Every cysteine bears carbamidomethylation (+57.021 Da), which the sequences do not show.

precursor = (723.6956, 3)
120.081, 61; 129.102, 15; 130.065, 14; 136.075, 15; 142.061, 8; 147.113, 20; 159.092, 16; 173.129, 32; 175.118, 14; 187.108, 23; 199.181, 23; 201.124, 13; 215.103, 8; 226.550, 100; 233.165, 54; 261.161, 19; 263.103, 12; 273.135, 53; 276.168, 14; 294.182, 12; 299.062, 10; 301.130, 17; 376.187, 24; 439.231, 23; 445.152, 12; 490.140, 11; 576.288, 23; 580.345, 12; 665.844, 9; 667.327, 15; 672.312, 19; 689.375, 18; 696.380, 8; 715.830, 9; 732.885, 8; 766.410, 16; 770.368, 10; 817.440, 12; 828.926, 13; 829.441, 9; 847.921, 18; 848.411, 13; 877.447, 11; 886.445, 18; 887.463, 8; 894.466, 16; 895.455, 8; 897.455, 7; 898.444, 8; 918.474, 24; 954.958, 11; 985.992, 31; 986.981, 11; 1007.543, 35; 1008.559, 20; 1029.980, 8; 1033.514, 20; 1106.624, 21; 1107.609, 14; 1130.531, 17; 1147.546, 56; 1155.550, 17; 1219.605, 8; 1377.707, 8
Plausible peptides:
1. IFDVDGSDDVVLQADKSAFK (confidence 99%)
Formula: C96H149N23O34 | Calculated monoisotopic mass: 2168.0637 Da | Error: +0.6 ppm | Share of listed intensity explained: 31% | Backbone bonds with an ion: 10 of 19 | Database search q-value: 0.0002 | Residues whose order the peaks leave open: I1-F2, D5-V10, A14-D15, K16-A18
Ions assigned:
120.081, 61 imm. F; 129.102, 15 y1-H2O; 130.065, 14 unassigned; 136.075, 15 unassigned; 142.061, 8 unassigned; 147.113, 20 y1; 159.092, 16 unassigned; 173.129, 32 unassigned; 175.118, 14 unassigned; 187.108, 23 unassigned; 199.181, 23 unassigned; 201.124, 13 unassigned; 215.103, 8 unassigned; 226.550, 100 unassigned; 233.165, 54 a2; 261.161, 19 b2; 263.103, 12 unassigned; 273.135, 53 unassigned; 276.168, 14 unassigned; 294.182, 12 y2; 299.062, 10 unassigned; 301.130, 17 unassigned; 376.187, 24 b3; 439.231, 23 y8-NH3²⁺; 445.152, 12 unassigned; 490.140, 11 unassigned; 576.288, 23 unassigned; 580.345, 12 y5; 665.844, 9 unassigned; 667.327, 15 unassigned; 672.312, 19 unassigned; 689.375, 18 unassigned; 696.380, 8 unassigned; 715.830, 9 unassigned; 732.885, 8 unassigned; 766.410, 16 y7; 770.368, 10 unassigned; 817.440, 12 unassigned; 828.926, 13 unassigned; 829.441, 9 unassigned; 847.921, 18 y16²⁺; 848.411, 13 unassigned; 877.447, 11 y8-NH3; 886.445, 18 unassigned; 887.463, 8 unassigned; 894.466, 16 y8; 895.455, 8 unassigned; 897.455, 7 y17²⁺; 898.444, 8 unassigned; 918.474, 24 unassigned; 954.958, 11 y18²⁺; 985.992, 31 unassigned; 986.981, 11 unassigned; 1007.543, 35 y9; 1008.559, 20 unassigned; 1029.980, 8 unassigned; 1033.514, 20 unassigned; 1106.624, 21 y10; 1107.609, 14 unassigned; 1130.531, 17 unassigned; 1147.546, 56 unassigned; 1155.550, 17 unassigned; 1219.605, 8 unassigned; 1377.707, 8 unassigned

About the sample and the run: Sample: Fomitopsis pinicola. Proteins were cut into peptides with trypsin. Run on Orbitrap Exploris 480.